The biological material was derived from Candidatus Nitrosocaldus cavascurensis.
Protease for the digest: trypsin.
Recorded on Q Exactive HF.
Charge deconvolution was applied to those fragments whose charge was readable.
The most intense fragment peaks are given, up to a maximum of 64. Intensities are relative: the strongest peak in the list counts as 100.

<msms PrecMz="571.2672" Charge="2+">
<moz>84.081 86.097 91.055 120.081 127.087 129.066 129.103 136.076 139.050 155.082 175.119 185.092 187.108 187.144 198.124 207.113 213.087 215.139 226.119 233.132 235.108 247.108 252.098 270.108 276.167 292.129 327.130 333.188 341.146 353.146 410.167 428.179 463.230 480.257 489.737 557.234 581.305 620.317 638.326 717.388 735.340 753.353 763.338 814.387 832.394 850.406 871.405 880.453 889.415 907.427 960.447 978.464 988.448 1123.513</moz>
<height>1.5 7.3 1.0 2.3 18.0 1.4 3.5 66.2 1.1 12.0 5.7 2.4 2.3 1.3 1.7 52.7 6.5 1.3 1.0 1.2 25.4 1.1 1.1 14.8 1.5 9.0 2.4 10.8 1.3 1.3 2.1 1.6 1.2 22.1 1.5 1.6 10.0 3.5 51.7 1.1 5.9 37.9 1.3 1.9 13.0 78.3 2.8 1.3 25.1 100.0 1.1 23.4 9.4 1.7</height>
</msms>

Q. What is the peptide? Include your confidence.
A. YAGPDGTFGTR
Probability correct: 0.99

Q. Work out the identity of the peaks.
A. 120.081 is Imm-F, 127.087 is int GP-CO, 129.066 is int AG, 136.076 is Imm-Y, 155.082 is int GP, 175.119 is y1, 185.092 is int PD-CO, 207.113 is a2, 213.087 is int PD, 226.119 is int AGP, 235.108 is b2, 270.108 is int GPD, 276.167 is y2, 292.129 is b3, 327.130 is int GPDG, 333.188 is y3, 341.146 is int AGPD, 463.230 is y4-NH3, 480.257 is y4, 489.737 is y10^2+, 581.305 is y5, 620.317 is y6-H2O, 638.326 is y6, 735.340 is y7-H2O, 753.353 is y7, 832.394 is y8-H2O, 850.406 is y8, 889.415 is y9-H2O, 907.427 is y9, 960.447 is y10-H2O, 978.464 is y10

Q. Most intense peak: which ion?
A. Peak at m/z 907.427, assigned y9: the last 9 residues (GPDGTFGTR), charge 1+.

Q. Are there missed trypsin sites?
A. None were missed.

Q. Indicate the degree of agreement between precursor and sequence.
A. The computed m/z is 571.2673; the error is therefore -0.1 ppm.

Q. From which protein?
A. Putative Surface associated S-layer protein (NCAV_0187, A0A2K5AP30), residues 727 to 737.